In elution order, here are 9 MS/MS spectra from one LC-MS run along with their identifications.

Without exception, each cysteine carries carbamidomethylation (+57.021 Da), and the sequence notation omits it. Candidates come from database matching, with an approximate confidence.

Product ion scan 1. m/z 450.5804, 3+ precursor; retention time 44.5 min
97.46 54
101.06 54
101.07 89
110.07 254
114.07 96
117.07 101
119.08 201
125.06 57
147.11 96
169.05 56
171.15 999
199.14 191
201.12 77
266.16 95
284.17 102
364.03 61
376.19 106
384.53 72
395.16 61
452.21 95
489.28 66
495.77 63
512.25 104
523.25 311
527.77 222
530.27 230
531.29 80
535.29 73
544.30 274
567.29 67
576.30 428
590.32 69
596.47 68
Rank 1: VVPPEQAVVM[Oxidation]HK (probable)
PTMs: oxidation on M10; Molecular formula: C60H100N16O17S; Intensity explained: 72%; Bonds covered: 5 of 11
Interpreted peaks: 171.15 [a2] | 576.30 [y10++] | 523.25 [internal PPEQA] | 544.30 [y10-CH4SO++] | 110.07 [immonium H] | 530.27 [y4] | 527.77 [y9++] | 199.14 [b2] | 284.17 [y2] | 147.11 [y1] | 266.16 [y2-H2O] | 452.21 [internal PPEQ] | 101.07 [immonium Q] | 384.53 [y10+++] | 567.29 [y10-H2O++] | 495.77 [y9-CH4SO++]

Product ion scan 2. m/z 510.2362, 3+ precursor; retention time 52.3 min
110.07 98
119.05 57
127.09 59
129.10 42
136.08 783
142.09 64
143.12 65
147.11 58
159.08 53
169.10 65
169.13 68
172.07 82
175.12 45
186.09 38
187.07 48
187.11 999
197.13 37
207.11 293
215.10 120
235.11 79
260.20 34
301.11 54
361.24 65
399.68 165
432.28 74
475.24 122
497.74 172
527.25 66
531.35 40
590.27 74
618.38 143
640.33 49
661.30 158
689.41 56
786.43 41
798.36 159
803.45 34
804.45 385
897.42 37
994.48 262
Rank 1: YANGEPVHADWNR (secure)
PTMs: none; Molecular formula: C67H93N21O21; Intensity explained: 53%; Bonds covered: 8 of 12
Interpreted peaks: 136.08 [immonium Y] | 207.11 [a2] | 994.48 [y8] | 497.74 [y8++] | 399.68 [y6++] | 798.36 [y6] | 661.30 [y5] | 475.24 [y3] | 110.07 [immonium H] | 172.07 [internal NG] | 235.11 [b2] | 590.27 [y4] | 169.13 [internal PV-CO] | 301.11 [internal NGE] | 159.08 [internal GE-CO] | 187.07 [internal GE] | 175.12 [y1] | 186.09 [internal AN] | 897.42 [y7] | 197.13 [internal PV]

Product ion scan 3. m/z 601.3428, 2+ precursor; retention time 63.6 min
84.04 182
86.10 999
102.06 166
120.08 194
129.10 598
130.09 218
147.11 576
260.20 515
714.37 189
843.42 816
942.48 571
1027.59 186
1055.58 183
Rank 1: RVETVEEVLK (probable)
PTMs: none; Molecular formula: C52H92N14O18; Intensity explained: 93%; Bonds covered: 4 of 9
Interpreted peaks: 86.10 [immonium L/I] | 843.42 [b7] | 129.10 [y1-H2O] | 147.11 [y1] | 942.48 [b8] | 260.20 [y2] | 130.09 [y1-NH3] | 714.37 [b6] | 1055.58 [b9] | 84.04 [immonium E-H2O] | 102.06 [immonium E]

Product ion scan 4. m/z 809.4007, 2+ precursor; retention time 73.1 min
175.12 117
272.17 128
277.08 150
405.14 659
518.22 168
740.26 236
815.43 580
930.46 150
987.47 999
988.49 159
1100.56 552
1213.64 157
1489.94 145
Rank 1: M[Oxidation]EQLLGDGGAGAEVVR (probable)
PTMs: oxidation on M1; Molecular formula: C66H112N20O25S; Intensity explained: 84%; Bonds covered: 7 of 15
Interpreted peaks: 987.47 [y11] | 405.14 [b3] | 815.43 [y9] | 1100.56 [y12] | 518.22 [b4] | 1213.64 [y13] | 930.46 [y10] | 277.08 [b2] | 175.12 [y1]

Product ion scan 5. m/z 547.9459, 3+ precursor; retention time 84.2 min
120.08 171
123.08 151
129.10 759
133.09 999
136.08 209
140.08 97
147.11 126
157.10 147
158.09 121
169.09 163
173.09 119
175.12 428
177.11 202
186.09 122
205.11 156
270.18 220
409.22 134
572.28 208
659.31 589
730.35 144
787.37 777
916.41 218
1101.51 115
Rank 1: GVLVTAGQEGASYSFR (secure)
PTMs: none; Molecular formula: C72H112N20O24; Intensity explained: 68%; Bonds covered: 9 of 15
Interpreted peaks: 787.37 [y7] | 129.10 [a2] | 659.31 [y5] | 175.12 [y1] | 270.18 [b3] | 916.41 [y8] | 136.08 [immonium Y] | 572.28 [y4] | 120.08 [immonium F] | 157.10 [b2] | 730.35 [y6] | 409.22 [y3] | 186.09 [internal GQ] | 158.09 [y1-NH3] | 173.09 [internal TA]

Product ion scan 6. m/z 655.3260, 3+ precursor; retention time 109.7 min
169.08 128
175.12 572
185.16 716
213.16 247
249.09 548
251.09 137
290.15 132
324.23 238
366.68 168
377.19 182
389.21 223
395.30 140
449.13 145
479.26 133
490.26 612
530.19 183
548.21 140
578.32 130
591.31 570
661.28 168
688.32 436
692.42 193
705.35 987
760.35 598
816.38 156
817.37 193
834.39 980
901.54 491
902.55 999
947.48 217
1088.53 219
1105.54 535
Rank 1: VLEGM[Oxidation]DVVSALENTTVDR (secure)
PTMs: oxidation on M5; Molecular formula: C81H138N22O32S; Intensity explained: 67%; Bonds covered: 12 of 17
Interpreted peaks: 705.35 [y6] | 834.39 [y7] | 185.16 [a2] | 490.26 [y4] | 760.35 [b7] | 175.12 [y1] | 591.31 [y5] | 1105.54 [y10] | 688.32 [y6-NH3] | 213.16 [b2] | 389.21 [y3] | 1088.53 [y10-NH3] | 947.48 [y8] | 817.37 [y7-NH3] | 661.28 [b6] | 816.38 [y7-H2O] | 449.13 [internal EGM[Oxidation]D] | 290.15 [y2]

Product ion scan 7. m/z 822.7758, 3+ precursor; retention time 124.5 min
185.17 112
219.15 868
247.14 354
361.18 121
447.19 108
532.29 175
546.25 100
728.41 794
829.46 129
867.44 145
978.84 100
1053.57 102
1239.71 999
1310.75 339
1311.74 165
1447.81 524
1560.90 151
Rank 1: FVNPDYAVIHAPLSLTPVPYPR (probable)
PTMs: none; Molecular formula: C118H176N28O30; Intensity explained: 90%; Bonds covered: 9 of 21
Interpreted peaks: 1239.71 [y11] | 219.15 [a2] | 728.41 [y6] | 1447.81 [y13] | 247.14 [b2] | 1310.75 [y12] | 532.29 [y4] | 1560.90 [y14] | 829.46 [y7] | 361.18 [b3] | 447.19 [internal PDYA] | 1053.57 [y19++] | 546.25 [internal PDYAV]

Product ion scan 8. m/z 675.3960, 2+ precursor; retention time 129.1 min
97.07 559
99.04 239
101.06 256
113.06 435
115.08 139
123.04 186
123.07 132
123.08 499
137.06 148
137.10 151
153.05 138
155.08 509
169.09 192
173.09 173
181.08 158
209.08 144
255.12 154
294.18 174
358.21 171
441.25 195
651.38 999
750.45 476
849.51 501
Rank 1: ATAGSLVVPIFFK (secure)
PTMs: none; Molecular formula: C66H104N14O16; Intensity explained: 48%; Bonds covered: 6 of 12
Interpreted peaks: 651.38 [y5] | 155.08 [b2-H2O] | 849.51 [y7] | 750.45 [y6] | 441.25 [y3] | 294.18 [y2] | 173.09 [b2] | 358.21 [internal PIF]

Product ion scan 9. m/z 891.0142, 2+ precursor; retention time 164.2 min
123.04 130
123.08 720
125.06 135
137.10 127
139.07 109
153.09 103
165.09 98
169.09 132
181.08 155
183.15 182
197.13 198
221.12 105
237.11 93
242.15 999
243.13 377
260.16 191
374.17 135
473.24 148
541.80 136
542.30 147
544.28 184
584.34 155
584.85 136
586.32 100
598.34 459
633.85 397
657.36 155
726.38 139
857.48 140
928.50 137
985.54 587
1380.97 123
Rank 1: APFEVLSLAGPIAAALQI (probable)
PTMs: none; Molecular formula: C84H137N19O23; Intensity explained: 44%; Bonds covered: 5 of 17
Interpreted peaks: 242.15 [y2-H2O] | 985.54 [b10] | 243.13 [y2-NH3] | 260.16 [y2] | 544.28 [b5] | 657.36 [b6] | 473.24 [internal PFEV] | 857.48 [b8] | 726.38 [b7-H2O] | 374.17 [internal PFE] | 586.32 [internal PFEVL]

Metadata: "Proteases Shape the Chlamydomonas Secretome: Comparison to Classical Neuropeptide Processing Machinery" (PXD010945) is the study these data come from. The sample was taken from Chlamydomonas reinhardtii. Proteins were cut into peptides with trypsin. Mass spectrometer: Orbitrap Fusion.